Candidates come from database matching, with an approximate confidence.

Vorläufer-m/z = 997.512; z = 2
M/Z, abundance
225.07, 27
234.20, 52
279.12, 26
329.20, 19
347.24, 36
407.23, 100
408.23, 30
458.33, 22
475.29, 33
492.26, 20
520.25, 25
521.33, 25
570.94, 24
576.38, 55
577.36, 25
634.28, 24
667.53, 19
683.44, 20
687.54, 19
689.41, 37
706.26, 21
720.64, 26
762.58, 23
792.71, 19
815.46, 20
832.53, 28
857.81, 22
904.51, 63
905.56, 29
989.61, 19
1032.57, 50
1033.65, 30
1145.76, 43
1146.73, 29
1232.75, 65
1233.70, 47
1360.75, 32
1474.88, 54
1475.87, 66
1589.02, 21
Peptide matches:
  YDQLNQSLQSQITQLSK (confidence 99%)
Molecular formula: C85H140N24O31; Bond coverage: 13 of 16; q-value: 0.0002; Protein: Flagellar hook-associated protein 2 (DVU_0863, Q72DR6); Residues: 558-574; Protein's organism: Nitratidesulfovibrio vulgaris; Observed mass: 1993.009 Da; Order not shown by the fragments: Y1-D2, S10-Q11, S16-K17
Matched peaks: y2 (234.20); b2 (279.12); y3-18 (329.20); y3 (347.24); b3 (407.23); b3 isotope (408.23); y4-17 (458.33); y4 (475.29); a4 (492.26); b4 (520.25); y5 (576.38); y5 isotope (577.36); b5 (634.28); y6 (689.41); y8 (904.51); y8 isotope (905.56); y9 (1032.57); y9 isotope (1033.65); y10 (1145.76); y10 isotope (1146.73); y11 (1232.75); y11 isotope (1233.70); y12 (1360.75); y13 (1474.88)

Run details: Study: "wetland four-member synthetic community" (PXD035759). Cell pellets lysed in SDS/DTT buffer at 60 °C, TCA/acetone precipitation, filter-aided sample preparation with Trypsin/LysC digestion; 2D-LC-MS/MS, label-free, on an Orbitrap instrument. Conditions of this sample: organism: Ruminiclostridium cellulolyticum + Desulfovibrio vulgaris + Methanospirillum hungatei + Methanosaeta concilii; strain: H10 + Hildenborough + JF-1 + GP6; material: cells (quad-culture cell pellet); medium: modified VM medium with 10 g/L cellulose. The protease used was trypsin. Fragmentation: HCD; instrument: LTQ Orbitrap Elite. Fragment m/z values are accurate only to about 0.5.